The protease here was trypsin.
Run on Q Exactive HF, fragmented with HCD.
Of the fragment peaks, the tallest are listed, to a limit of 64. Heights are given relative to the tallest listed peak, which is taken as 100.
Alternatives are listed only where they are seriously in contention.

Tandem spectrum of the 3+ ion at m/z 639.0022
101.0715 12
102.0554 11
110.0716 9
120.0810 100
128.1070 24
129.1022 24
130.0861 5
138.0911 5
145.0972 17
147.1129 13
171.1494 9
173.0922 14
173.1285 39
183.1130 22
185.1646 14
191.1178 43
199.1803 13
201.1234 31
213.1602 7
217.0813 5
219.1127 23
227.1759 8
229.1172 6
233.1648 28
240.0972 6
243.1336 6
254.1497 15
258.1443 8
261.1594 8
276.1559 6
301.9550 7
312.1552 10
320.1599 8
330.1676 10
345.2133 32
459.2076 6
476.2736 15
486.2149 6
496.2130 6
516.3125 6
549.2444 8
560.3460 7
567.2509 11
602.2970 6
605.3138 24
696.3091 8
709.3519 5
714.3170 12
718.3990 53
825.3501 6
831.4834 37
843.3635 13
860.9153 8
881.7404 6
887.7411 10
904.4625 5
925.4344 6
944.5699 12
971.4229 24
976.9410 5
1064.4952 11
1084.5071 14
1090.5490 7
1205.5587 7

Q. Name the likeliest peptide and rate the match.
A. ETHQAFEQLLIESLEK
ID confidence: high
Not ruled out: nothing close

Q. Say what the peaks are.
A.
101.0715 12 imm(Q)
102.0554 11 a1
110.0716 9 imm(H)
120.0810 100 imm(F)
128.1070 24 ?
129.1022 24 y1-H2O
130.0861 5 y1-NH3
138.0911 5 ?
145.0972 17 ?
147.1129 13 y1
171.1494 9 ?
173.0922 14 ?
173.1285 39 internal SL-CO
183.1130 22 internal SL-H2O
185.1646 14 ?
191.1178 43 internal AF-CO
199.1803 13 internal LL-CO
201.1234 31 internal SL
213.1602 7 ?
217.0813 5 internal ES
219.1127 23 internal AF
227.1759 8 internal LL
229.1172 6 ?
233.1648 28 ?
240.0972 6 b4-NH3++
243.1336 6 internal IE
254.1497 15 ?
258.1443 8 y2-H2O
261.1594 8 ?
276.1559 6 y2
301.9550 7 ?
312.1552 10 internal IES-H2O
320.1599 8 ?
330.1676 10 internal IES
345.2133 32 ?
459.2076 6 internal ESLE
476.2736 15 y4
486.2149 6 b8++
496.2130 6 b4
516.3125 6 ?
549.2444 8 b5-H2O
560.3460 7 ?
567.2509 11 b5
602.2970 6 ?
605.3138 24 y5
696.3091 8 b6-H2O
709.3519 5 ?
714.3170 12 b6
718.3990 53 y6
825.3501 6 b7-H2O
831.4834 37 y7
843.3635 13 b7
860.9153 8 ?
881.7404 6 ?
887.7411 10 ?
904.4625 5 ?
925.4344 6 ?
944.5699 12 y8
971.4229 24 b8
976.9410 5 ?
1064.4952 11 ?
1084.5071 14 b9
1090.5490 7 ?
1205.5587 7 ?

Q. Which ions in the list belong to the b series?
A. b4, b5, b6, b7, b8 and b9.

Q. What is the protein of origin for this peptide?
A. Potassium transporter 7 (POT7, Q9FY75), residues 685 to 700 (other genes whose proteins hold it: 3).

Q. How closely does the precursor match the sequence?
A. Expected m/z 638.9984; deviation +5.9 ppm.